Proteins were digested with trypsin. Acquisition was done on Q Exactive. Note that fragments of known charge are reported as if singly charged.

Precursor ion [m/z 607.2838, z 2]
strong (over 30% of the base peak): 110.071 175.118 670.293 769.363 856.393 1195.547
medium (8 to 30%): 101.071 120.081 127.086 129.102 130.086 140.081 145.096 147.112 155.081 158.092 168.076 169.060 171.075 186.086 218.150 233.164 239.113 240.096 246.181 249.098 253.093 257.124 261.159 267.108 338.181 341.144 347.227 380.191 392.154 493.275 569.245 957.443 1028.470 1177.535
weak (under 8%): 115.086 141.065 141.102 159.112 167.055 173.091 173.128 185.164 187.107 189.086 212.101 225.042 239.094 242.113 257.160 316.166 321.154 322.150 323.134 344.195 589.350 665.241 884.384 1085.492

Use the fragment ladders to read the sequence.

Precursor at m/z 607.2838 and 2+, hence neutral mass 1212.553 Da.

Here is the y series, read from the C-terminus and starting from water plus a proton (19.018):
y1 175.118: +156.100 = R
y2 338.181: +163.063 = Y
y4 569.245: +231.064 = a gap (could be A + C(+57.02), in either order)
y5 670.293: +101.048 = T
y6 769.363: +99.070 = V
y7 856.393: +87.030 = S
y8 957.443: +101.050 = T
y9 1028.470: +71.027 = A
y10 1085.492: +57.022 = G
From: last y ion; to: whole peptide (MH+); difference: 128.07 = Q

b ions in order from the N-terminus, measured from a proton (1.007):
b2 186.086: +185.079 = a gap (could be A + N, or G + Q, in either order)
b3 257.124: +71.038 = A

What the steps support is QGATSVT<231.064>YR; they leave the rest open.

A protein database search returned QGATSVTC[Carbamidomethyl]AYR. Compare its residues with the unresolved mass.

C[Carbamidomethyl]A weighs 231.068, for the gap of 231.064.
Total: 1212.556 Da calculated, 1212.553 Da from the precursor.

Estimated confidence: 99%
Fragment assignments: 101.071 a1, 145.096 AT-CO internal, 155.081 AT-H2O internal, 158.092 a2, 159.112 SV-CO internal, 168.076 b2-H2O, 169.060 b2-NH3, 171.075 TS-H2O internal, 173.091 AT internal, 175.118 y1, 186.086 b2, 187.107 SV internal, 189.086 TS internal, 239.113 b3-H2O, 240.096 b3-NH3, 257.124 b3, 321.154 y2-NH3, 338.181 y2, 341.144 b4-NH3, 569.245 y4, 670.293 y5, 769.363 y6, 856.393 y7, 957.443 y8, 1028.470 y9, 1085.492 y10